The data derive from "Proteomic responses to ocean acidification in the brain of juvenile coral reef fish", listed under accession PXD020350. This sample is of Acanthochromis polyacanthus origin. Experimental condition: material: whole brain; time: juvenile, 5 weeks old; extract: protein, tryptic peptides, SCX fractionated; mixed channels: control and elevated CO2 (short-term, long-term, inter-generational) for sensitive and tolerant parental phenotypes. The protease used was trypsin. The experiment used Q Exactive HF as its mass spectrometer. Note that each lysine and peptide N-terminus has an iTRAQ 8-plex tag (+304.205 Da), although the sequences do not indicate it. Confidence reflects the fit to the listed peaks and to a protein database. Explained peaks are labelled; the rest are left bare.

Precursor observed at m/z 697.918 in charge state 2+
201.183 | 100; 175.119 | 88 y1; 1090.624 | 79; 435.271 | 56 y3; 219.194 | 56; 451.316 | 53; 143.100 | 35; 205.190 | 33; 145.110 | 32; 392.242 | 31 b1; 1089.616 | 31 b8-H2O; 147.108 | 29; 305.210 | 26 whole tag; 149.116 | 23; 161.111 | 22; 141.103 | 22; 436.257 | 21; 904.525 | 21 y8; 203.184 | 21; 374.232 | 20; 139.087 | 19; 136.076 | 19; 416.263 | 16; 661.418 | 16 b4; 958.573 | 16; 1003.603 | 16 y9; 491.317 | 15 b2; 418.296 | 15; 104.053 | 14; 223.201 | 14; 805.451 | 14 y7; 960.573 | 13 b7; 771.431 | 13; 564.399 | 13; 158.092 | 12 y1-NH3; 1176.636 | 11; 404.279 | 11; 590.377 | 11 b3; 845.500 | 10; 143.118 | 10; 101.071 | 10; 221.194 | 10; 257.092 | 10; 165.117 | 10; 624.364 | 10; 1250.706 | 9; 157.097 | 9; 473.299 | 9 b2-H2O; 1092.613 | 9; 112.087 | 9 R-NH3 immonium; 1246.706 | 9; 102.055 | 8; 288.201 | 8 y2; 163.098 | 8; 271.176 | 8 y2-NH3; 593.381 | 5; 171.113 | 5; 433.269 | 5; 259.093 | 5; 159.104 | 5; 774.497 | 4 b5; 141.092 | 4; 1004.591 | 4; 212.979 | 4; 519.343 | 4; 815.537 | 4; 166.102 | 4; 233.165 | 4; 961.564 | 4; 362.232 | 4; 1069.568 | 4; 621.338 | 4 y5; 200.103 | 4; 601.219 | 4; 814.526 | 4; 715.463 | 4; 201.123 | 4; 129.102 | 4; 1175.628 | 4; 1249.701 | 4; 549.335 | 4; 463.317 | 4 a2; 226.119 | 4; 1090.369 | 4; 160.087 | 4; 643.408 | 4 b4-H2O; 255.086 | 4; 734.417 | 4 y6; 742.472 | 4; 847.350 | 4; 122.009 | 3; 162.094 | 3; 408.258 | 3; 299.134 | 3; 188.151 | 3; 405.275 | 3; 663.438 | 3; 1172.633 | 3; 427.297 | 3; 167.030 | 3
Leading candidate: SVVAIADFIR
Confidence: almost certain, 99%
Modifications: only the fixed ones; Molecular formula: C57[13C]7H107N16[15N]O17; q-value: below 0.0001; Protein: Endoplasmic reticulum protein 44 (A0A3Q1ETM7); Position in protein: 129-138; Stretches of unproven order: A6-D7